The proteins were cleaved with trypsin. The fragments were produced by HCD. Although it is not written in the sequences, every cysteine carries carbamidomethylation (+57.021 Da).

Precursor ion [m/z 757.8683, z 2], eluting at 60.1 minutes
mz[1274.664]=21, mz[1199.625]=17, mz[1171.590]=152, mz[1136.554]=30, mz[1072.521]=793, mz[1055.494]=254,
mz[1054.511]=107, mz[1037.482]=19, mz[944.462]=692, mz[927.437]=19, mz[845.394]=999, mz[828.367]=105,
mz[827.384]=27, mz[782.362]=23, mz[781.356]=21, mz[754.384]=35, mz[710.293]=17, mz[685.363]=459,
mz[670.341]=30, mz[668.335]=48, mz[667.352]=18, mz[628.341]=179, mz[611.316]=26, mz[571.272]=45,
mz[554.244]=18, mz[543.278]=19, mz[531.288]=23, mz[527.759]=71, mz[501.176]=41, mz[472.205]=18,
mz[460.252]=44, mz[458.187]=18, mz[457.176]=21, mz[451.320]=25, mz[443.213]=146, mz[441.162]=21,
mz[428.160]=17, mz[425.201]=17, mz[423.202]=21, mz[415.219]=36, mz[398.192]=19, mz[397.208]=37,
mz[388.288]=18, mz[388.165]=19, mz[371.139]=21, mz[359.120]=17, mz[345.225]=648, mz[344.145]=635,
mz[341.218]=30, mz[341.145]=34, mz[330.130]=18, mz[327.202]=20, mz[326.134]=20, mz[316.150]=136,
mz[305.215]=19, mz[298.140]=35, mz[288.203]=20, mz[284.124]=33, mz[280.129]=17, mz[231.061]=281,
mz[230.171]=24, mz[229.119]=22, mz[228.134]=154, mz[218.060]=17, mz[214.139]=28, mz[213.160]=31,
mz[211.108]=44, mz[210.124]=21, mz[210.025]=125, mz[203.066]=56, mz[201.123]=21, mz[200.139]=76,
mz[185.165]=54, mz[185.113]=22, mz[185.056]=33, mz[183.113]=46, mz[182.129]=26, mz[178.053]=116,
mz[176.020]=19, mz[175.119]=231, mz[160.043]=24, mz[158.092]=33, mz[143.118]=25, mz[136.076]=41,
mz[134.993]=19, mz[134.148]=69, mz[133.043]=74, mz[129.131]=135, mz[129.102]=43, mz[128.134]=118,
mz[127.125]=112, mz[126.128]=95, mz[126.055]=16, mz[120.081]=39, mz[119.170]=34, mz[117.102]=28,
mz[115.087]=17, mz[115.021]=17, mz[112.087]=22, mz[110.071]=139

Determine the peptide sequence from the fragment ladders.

Precursor neutral mass is 1513.722 Da (m/z 757.8683, charge state 2+).

Take water plus a proton (19.018) as the start and read the y series from the C-terminus:
y1 175.119: +156.101 = R
y2 288.203: +113.084 = L/I
y3 345.225: +57.022 = G
y4 460.252: +115.027 = D
y5 531.288: +71.036 = A
y6 628.341: +97.053 = P
y7 685.363: +57.022 = G
y8 845.394: +160.031 = C(+57.02)
y9 944.462: +99.068 = V
y10 1072.521: +128.059 = Q
y11 1171.590: +99.069 = V
Gap from the last y ion to MH+: 343.14 = a gap, not read here

Here is the b series, read from the N-terminus and starting from a proton (1.007):
b2 231.061: +230.054 = tentatively D + D
b3 344.145: +113.084 = L/I
b4 443.213: +99.068 = V
b5 571.272: +128.059 = Q
b6 670.341: +99.069 = V

That gives [230.054 Da]LVQVCGPADGLR; these steps do not settle the rest. L is written for L/I.

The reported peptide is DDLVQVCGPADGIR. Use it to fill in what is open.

230.054: DD, 230.054 by calculation
Total: 1513.719 Da calculated, 1513.722 Da from the precursor.

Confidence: 0.99
Fragment assignments: 112.087 (imm(R-NH3)), 133.043 (imm(C(cam))), 158.092 (y1-NH3), 175.119 (y1), 185.165 (int LV-CO), 200.139 (int VQ-CO), 201.123 (int DL-CO), 203.066 (a2), 213.160 (int LV), 218.060 (int CG), 228.134 (int VQ), 229.119 (int DL), 231.061 (b2), 284.124 (int PAD), 288.203 (y2), 316.150 (a3), 326.134 (b3-H2O), 327.202 (int VQV), 341.145 (int GPAD), 341.218 (int LVQ), 344.145 (b3), 345.225 (y3), 388.165 (int QVC), 415.219 (a4), 423.202 (y8++), 425.201 (b4-H2O), 443.213 (b4), 460.252 (y4), 527.759 (y10-H2O++), 531.288 (y5), 543.278 (a5), 554.244 (b5-NH3), 571.272 (b5), 611.316 (y6-NH3), 628.341 (y6), 667.352 (y7-H2O), 668.335 (y7-NH3), 670.341 (b6), 685.363 (y7), 827.384 (y8-H2O), 828.367 (y8-NH3), 845.394 (y8), 927.437 (y9-NH3), 944.462 (y9), 1037.482 (b10-H2O), 1054.511 (y10-H2O), 1072.521 (y10), 1171.590 (y11)